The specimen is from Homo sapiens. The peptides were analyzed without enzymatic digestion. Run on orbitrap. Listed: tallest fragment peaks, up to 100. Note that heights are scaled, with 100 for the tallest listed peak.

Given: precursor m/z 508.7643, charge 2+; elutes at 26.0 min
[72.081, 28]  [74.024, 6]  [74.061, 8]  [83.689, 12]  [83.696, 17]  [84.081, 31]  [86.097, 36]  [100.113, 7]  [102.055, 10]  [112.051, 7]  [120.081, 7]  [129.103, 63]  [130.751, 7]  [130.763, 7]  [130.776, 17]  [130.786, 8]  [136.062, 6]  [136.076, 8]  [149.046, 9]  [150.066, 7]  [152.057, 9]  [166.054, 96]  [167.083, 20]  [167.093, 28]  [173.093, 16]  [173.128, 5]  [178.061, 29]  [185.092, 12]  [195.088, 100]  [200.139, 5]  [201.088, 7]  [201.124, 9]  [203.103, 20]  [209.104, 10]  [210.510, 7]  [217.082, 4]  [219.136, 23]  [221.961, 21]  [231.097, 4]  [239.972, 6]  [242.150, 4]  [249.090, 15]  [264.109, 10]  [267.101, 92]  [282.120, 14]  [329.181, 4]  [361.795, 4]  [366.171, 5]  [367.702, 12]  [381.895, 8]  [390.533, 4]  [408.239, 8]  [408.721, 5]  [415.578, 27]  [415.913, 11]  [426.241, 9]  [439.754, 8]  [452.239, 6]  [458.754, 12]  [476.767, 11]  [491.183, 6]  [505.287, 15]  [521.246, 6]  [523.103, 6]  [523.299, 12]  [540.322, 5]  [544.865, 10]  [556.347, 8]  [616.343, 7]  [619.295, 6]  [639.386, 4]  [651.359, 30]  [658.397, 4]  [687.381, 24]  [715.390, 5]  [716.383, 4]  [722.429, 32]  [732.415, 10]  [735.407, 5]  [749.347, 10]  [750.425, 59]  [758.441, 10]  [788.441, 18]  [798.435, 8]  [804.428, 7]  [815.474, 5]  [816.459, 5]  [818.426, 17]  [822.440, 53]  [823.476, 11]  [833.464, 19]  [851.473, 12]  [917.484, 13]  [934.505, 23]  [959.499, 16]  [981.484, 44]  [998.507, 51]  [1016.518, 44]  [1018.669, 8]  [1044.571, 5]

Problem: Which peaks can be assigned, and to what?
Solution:
195.09 → b_2
166.05 → y_1
267.10 → y_2
750.43 → b_7
822.44 → y_7
1016.52 → parent
86.10 → imm(L/I)
722.43 → a_7
84.08 → imm(K-NH3)
651.36 → b_6
167.09 → a_2
72.08 → imm(V)
203.10 → y_2-CH4SO
833.46 → b_8-H2O
959.50 → y_8
249.09 → y_2-H2O
505.29 → b_5-H2O
282.12 → b_3
523.30 → b_5
851.47 → b_8
823.48 → a_8
476.77 → parent-CH4SO 2+
102.06 → y_1-CH4SO
264.11 → b_3-H2O
732.42 → b_7-H2O
758.44 → y_7-CH4SO
426.24 → b_8 2+
201.12 → internal VT
74.06 → imm(T)
804.43 → y_7-H2O
173.13 → internal VT-CO
735.41 → y_6
366.17 → y_3
242.15 → internal LQ

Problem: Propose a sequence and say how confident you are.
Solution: GHSKLQVTM(ox)
Probability: 0.99
Other candidates: n/a
Probably mixed in: AEKAEAQRL, 2+, precursor 508.28. Ions: b_2 201.09, b_3 329.18, y_5 616.34, y_6 687.38, y_7 815.47